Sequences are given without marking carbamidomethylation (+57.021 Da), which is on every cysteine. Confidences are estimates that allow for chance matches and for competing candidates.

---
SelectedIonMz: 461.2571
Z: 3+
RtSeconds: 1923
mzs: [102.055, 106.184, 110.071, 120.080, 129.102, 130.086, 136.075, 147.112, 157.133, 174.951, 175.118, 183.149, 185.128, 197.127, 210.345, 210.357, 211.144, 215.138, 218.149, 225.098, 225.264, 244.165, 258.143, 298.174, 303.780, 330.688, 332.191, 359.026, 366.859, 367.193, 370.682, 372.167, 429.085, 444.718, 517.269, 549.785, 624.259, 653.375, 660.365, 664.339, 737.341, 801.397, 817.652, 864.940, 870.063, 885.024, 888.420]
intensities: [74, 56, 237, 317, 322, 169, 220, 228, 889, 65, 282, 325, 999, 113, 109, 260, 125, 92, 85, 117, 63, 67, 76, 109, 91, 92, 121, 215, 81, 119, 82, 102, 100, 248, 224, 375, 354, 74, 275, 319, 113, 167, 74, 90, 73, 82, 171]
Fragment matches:
  110.071 immonium H
  120.080 immonium F
  129.102 y1-H2O
  130.086 y1-NH3
  147.112 y1
  157.133 a2
  183.149 internal-PI-CO
  185.128 b2
  197.127 internal-VP
  211.144 internal-PI
  218.149 y2
  225.098 internal-SH
  298.174 internal-PIS
  366.859 y11³⁺
  372.167 internal-SHF
  444.718 y9²⁺
  517.269 y6
  549.785 y11²⁺
  664.339 y7
  801.397 y8
  888.420 y9
Plausible peptides: {"ALVPISHFGGGQAK": 0.99}
PTMs: none | Monoisotopic mass: 1380.7514 Da | Bonds covered: 8 of 13 | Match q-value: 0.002

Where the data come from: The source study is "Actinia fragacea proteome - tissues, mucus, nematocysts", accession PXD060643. The origin of the sample is Actinia fragacea. Conditions of this sample: extract: SDT buffer protein extract, trypsin digest. The digestion used trypsin. Precursors were fragmented using HCD; instrument: Q Exactive HF.